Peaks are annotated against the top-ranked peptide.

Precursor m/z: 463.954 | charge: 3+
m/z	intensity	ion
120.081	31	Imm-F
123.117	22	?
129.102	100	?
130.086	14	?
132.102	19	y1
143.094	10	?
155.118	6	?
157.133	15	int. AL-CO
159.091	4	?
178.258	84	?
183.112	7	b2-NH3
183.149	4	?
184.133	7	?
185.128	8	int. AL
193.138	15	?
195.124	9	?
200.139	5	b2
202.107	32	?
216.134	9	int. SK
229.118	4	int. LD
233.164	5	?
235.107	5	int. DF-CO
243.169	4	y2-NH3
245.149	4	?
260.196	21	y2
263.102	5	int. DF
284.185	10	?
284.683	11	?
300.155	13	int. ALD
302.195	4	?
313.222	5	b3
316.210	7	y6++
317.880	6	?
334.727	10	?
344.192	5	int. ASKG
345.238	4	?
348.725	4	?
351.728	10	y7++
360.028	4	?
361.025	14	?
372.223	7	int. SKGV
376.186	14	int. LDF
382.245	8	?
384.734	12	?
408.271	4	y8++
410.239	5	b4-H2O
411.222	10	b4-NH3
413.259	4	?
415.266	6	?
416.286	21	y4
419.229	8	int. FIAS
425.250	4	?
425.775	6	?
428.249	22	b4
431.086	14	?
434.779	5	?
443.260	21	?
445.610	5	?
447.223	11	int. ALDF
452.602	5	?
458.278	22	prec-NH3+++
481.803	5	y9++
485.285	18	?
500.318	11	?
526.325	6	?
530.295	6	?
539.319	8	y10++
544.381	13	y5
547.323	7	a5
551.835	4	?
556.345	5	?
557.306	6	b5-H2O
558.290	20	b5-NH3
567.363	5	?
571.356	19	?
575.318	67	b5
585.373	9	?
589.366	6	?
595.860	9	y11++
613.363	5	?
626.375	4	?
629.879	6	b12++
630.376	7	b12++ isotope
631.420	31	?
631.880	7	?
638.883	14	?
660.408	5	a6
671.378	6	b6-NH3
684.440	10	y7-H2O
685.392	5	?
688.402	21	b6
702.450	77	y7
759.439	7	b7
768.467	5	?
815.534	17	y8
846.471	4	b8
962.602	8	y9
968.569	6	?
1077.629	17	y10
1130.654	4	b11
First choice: KALDFIASKGVKL
ID confidence: very high
Monoisotopic mass: 1388.8391 Da
Explained intensity: 50%
Backbone bonds with an ion: 10 of 12
Stretches of unproven order: K1-A2, G10-V11

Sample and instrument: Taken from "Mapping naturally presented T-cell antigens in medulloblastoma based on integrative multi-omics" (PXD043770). This sample is of Homo sapiens origin. The sample: material: brain tumor tissue; clinical group: medulloblastoma; extract: HLA class II immunoprecipitation (Tü39 and L243). Proteolytic digestion was not part of the sample preparation. Instrument and fragmentation method: Orbitrap Fusion Lumos, HCD.